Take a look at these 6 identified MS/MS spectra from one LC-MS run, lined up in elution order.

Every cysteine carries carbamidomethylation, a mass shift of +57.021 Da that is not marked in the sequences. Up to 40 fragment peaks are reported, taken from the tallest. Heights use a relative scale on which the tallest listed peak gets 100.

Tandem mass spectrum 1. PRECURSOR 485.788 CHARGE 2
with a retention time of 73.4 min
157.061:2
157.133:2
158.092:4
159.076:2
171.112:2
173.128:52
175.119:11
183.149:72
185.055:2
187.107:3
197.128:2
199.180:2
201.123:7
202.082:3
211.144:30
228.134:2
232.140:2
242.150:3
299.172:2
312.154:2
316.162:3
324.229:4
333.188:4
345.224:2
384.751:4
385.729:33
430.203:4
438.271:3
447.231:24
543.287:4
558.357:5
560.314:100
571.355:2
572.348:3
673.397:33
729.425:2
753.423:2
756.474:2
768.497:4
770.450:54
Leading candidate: SIPILNTGR, probability 99%
Molecular formula: C42H75N13O13
Backbone bonds with an ion: 7 of 8
Organism: Ruegeria pomeroyi
Ion assignments: 175.119 = y1, 232.140 = y2, 333.188 = y3, 447.231 = y4, 560.314 = y5, 673.397 = y6, 770.450 = y7, 385.729 = y7^2, 201.123 = b2, 158.092 = y1-17, 316.162 = y3-17, 430.203 = y4-17, 543.287 = y5-17, 753.423 = y7-17, 173.128 = a2, 159.076 = internal-TG, 183.149 = internal-IP-28, 211.144 = internal-IP, 228.134 = internal-LN, 324.229 = internal-IPI, 438.271 = internal-PILN

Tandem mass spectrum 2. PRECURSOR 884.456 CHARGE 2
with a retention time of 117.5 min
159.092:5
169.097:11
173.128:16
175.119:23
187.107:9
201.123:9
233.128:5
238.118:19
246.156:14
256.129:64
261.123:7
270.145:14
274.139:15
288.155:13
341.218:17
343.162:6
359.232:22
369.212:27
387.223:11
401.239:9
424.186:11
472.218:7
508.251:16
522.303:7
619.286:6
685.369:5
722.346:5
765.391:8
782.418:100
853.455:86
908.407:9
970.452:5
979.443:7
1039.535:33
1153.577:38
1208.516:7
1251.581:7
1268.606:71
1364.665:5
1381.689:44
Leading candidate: VSSIIDNWAPYYIAR, probability 99%
Molecular formula: C83H122N20O23
Backbone bonds with an ion: 12 of 14
Organism: Ruegeria pomeroyi
Ion assignments: 175.119 = y1, 246.156 = y2, 522.303 = y4, 685.369 = y5, 782.418 = y6, 853.455 = y7, 1039.535 = y8, 1153.577 = y9, 1268.606 = y10, 1381.689 = y11, 187.107 = b2, 274.139 = b3, 387.223 = b4, 765.391 = y6-17, 1251.581 = y10-17, 1364.665 = y11-17, 169.097 = b2-18, 256.129 = b3-18, 369.212 = b4-18, 173.128 = internal-SI-28, 201.123 = internal-SI, 233.128 = internal-PY-28, 261.123 = internal-PY, 270.145 = internal-SSI-18, 288.155 = internal-SSI, 343.162 = internal-IDN, 401.239 = internal-SSII, 424.186 = internal-PYY, 159.092 = immonium W
Probably mixed in: MGTEGAYPPYNFINDAGEVDGFER, 3+, precursor 883.73. Ions: 508.251 = y4, 722.346 = y6, 908.407 = y8, 979.443 = y9, 1208.516 = y11

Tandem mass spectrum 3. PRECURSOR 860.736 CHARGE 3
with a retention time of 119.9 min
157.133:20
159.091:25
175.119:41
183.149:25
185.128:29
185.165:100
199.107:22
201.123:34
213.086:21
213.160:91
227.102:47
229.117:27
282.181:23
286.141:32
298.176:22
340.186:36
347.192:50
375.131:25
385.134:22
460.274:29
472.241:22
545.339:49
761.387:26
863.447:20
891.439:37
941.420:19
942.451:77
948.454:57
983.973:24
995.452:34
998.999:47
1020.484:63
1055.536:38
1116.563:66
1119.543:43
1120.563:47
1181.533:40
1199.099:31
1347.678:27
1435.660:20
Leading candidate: LVSYPISEPDGDGMVEMNWIAEK, probability 90%
Molecular formula: C114H174N26O38S2
Backbone bonds with an ion: 6 of 22
Organism: Ruegeria pomeroyi
Ion assignments: 347.192 = y3, 460.274 = y4, 891.439 = y7, 1020.484 = y8, 1119.543 = y9, 213.160 = b2, 282.181 = b3-18, 185.165 = a2, 298.176 = internal-PIS, 375.131 = internal-EMN, 385.134 = internal-PDGD, 159.091 = immonium W

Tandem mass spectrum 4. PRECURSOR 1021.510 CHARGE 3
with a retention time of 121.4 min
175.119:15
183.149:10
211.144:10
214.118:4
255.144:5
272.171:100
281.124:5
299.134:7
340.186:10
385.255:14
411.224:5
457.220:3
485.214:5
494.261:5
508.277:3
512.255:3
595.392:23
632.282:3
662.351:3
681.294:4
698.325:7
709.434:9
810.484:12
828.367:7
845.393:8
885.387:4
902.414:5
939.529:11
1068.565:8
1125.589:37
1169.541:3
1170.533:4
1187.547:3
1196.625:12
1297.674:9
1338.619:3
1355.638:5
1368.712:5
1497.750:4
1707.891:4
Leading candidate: VNPSNWFGPSTPAPIEATAGEETNPLIPR, probability 99%
Molecular formula: C137H208N36O44
Backbone bonds with an ion: 19 of 28
Organism: Ruegeria pomeroyi
Ion assignments: 175.119 = y1, 272.171 = y2, 385.255 = y3, 595.392 = y5, 709.434 = y6, 810.484 = y7, 939.529 = y8, 1068.565 = y9, 1125.589 = y10, 1196.625 = y11, 1297.674 = y12, 1368.712 = y13, 1497.750 = y14, 1707.891 = y16, 214.118 = b2, 698.325 = b6, 845.393 = b7, 902.414 = b8, 1187.547 = b11, 1355.638 = b13, 255.144 = y2-17, 681.294 = b6-17, 828.367 = b7-17, 885.387 = b8-17, 1169.541 = b11-18, 1338.619 = b13-17, 183.149 = internal-PI-28, 211.144 = internal-PI, 281.124 = internal-NPS-18, 299.134 = internal-NPS, 340.186 = internal-PIE, 411.224 = internal-APIE, 485.214 = internal-PSNW, 508.277 = internal-PAPIE, 632.282 = internal-PSNWF

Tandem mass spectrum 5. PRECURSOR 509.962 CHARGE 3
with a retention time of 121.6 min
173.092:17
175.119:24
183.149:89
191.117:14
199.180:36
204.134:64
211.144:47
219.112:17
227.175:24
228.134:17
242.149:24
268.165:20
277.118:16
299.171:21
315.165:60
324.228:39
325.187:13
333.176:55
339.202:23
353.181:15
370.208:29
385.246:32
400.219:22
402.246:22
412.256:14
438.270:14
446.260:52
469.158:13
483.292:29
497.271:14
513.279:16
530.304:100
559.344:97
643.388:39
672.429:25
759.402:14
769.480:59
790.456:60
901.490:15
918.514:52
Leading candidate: LGIQAFEPILIEGK, probability 99%
Molecular formula: C72H118N16O20
Backbone bonds with an ion: 8 of 13
Organism: Ruegeria pomeroyi
Ion assignments: 204.134 = y2, 333.176 = y3, 446.260 = y4, 559.344 = y5, 672.429 = y6, 769.480 = y7, 385.246 = y7^2, 412.256 = b4, 483.292 = b5, 759.402 = b7, 315.165 = y3-18, 299.171 = internal-GIQ, 324.228 = internal-PIL, 370.208 = internal-GIQA
Probably mixed in: ATINPIQFIQQVR, 3+, precursor 509.96. Ions: 173.092 = b2, 175.119 = y1, 400.219 = b4, 402.246 = y3, 497.271 = b5, 530.304 = y4, 643.388 = y5, 790.456 = y6, 918.514 = y7

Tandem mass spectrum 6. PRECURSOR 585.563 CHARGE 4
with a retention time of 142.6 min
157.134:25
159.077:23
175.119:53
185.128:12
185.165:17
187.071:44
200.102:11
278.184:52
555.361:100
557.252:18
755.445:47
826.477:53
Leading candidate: ADLDAALEAMTAAGVLAAEPVALR, probability 90%
Molecular formula: C101H171N27O34S
Backbone bonds with an ion: 6 of 23
Organism: Ruegeria pomeroyi
Ion assignments: 175.119 = y1, 555.361 = y5, 278.184 = y5^2, 755.445 = y7, 826.477 = y8, 187.071 = b2, 557.252 = b6, 159.077 = a2, 157.134 = internal-AL-28, 185.128 = internal-AL, 200.102 = internal-AAG

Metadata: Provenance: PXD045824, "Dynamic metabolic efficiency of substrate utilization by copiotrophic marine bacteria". The study covers Alteromonas macleodii and Ruegeria pomeroyi DSS-3. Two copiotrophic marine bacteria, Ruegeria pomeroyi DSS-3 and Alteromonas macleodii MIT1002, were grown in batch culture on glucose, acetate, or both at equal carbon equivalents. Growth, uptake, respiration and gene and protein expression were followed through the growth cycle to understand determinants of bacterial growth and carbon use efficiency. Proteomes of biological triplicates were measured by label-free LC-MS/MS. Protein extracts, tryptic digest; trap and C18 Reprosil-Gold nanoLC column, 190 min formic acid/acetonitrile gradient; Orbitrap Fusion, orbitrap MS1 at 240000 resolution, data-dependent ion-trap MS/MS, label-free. The sample: strain: DSS-3; material: cells; medium: acetate. Digestion protease: trypsin. The instrument in this experiment was Orbitrap Fusion.